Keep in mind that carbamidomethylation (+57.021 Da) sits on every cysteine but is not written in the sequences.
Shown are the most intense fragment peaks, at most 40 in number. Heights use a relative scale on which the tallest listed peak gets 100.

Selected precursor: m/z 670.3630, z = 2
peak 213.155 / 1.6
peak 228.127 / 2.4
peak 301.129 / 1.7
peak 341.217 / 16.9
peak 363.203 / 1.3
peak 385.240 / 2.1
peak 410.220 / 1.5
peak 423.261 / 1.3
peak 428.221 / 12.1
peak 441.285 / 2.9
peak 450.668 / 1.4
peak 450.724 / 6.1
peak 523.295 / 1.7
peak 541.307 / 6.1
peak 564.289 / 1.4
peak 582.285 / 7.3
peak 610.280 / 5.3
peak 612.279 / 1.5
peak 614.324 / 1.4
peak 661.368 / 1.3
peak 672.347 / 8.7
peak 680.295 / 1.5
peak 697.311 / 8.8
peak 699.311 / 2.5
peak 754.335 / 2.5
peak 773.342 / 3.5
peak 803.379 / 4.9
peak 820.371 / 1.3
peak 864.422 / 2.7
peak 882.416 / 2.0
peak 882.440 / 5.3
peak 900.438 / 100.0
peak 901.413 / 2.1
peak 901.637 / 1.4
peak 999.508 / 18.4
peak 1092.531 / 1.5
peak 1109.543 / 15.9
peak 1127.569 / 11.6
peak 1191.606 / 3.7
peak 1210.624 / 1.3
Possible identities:
1) IVQVPMMLHSGK 99%
Calculated mass: 1338.7152 Da; Mass error: -2.8 ppm; Backbone bonds with an ion: 6 of 11; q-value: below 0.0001; Precursor neutral mass: 1338.711 Da; Residues the ladder does not order: I1-V2, P5-M6, H9-K12
Annotation:
peak 213.155 / 1.6 (?)
peak 228.127 / 2.4 (?)
peak 301.129 / 1.7 (?)
peak 341.217 / 16.9 (b3)
peak 363.203 / 1.3 (?)
peak 385.240 / 2.1 (?)
peak 410.220 / 1.5 (?)
peak 423.261 / 1.3 (b4-NH3)
peak 428.221 / 12.1 (y4)
peak 441.285 / 2.9 (?)
peak 450.668 / 1.4 (?)
peak 450.724 / 6.1 (y8++)
peak 523.295 / 1.7 (y5-H2O)
peak 541.307 / 6.1 (y5)
peak 564.289 / 1.4 (y10++)
peak 582.285 / 7.3 (?)
peak 610.280 / 5.3 (int(PMMLH))
peak 612.279 / 1.5 (?)
peak 614.324 / 1.4 (?)
peak 661.368 / 1.3 (?)
peak 672.347 / 8.7 (y6)
peak 680.295 / 1.5 (?)
peak 697.311 / 8.8 (int(PMMLHS))
peak 699.311 / 2.5 (?)
peak 754.335 / 2.5 (?)
peak 773.342 / 3.5 (?)
peak 803.379 / 4.9 (?)
peak 820.371 / 1.3 (?)
peak 864.422 / 2.7 (?)
peak 882.416 / 2.0 (?)
peak 882.440 / 5.3 (?)
peak 900.438 / 100.0 (y8)
peak 901.413 / 2.1 (?)
peak 901.637 / 1.4 (?)
peak 999.508 / 18.4 (y9)
peak 1092.531 / 1.5 (?)
peak 1109.543 / 15.9 (?)
peak 1127.569 / 11.6 (y10)
peak 1191.606 / 3.7 (?)
peak 1210.624 / 1.3 (?)

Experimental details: Proteolytic enzyme: trypsin. Mass spectrometer used: timsTOF Pro.